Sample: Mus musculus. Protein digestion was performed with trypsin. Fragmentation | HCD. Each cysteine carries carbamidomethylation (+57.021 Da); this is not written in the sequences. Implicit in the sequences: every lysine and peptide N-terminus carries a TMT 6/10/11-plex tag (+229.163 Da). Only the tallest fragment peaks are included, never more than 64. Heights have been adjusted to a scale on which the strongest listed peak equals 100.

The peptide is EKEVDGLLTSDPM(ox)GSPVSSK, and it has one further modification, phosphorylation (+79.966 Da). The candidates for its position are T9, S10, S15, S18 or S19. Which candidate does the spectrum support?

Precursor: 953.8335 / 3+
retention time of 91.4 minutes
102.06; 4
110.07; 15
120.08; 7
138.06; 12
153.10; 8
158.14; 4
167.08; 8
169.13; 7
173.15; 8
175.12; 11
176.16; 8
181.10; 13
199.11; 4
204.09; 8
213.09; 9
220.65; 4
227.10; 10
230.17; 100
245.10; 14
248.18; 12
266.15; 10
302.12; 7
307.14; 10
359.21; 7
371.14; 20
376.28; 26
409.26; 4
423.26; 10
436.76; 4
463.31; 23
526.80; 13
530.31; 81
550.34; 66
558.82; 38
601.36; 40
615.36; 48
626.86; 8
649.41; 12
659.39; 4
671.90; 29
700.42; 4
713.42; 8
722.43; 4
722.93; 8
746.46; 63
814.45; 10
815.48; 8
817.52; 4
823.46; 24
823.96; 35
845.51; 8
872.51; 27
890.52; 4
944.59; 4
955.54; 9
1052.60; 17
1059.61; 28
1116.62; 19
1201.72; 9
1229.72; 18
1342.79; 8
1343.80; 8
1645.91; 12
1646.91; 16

S15 fits y3 at 550.34, y4 at 649.41 and y5 at 746.46; the alternative, S18, fails to. S15, not S19, is consistent with y2 at 463.31, y3 at 550.34 and y5 at 746.46. With the modification on S15 there is a fit to b11^2 at 823.46 and b11 at 1645.91; with it on S10 there is not. Site: S15. Peptide: EKEVDGLLTSDPM(ox)GS(ph)PVSSK.

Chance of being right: 99%
Interpreted peaks: intact tag at 230.17; b5^2 at 530.31; y3 at 550.34; y5 at 746.46; b7^2 at 615.36; b6^2 at 558.82; b11^2 M+1 at 823.96; b8^2 at 671.90; b5 at 1059.61; y7-H3PO4 at 872.51; y1 at 376.28; b11^2 at 823.46; y2 at 463.31; b7 at 1229.72; b11 M+1 at 1646.91; int PM(ox) at 245.10; b11 at 1645.91; y4 at 649.41; b11-H2O^2 at 814.45; b3^2 at 423.26; int DP at 213.09; a7 at 1201.72; y6-H3PO4 at 815.48; b9-H2O^2 at 713.42; b3 at 845.51; b8 M+1 at 1343.80; b8 at 1342.79; int PM(ox)G at 302.12; b1 at 359.21; y7-H3PO4^2 at 436.76; b4 at 944.59; a3 at 817.52; immonium E at 102.06; b9^2 at 722.43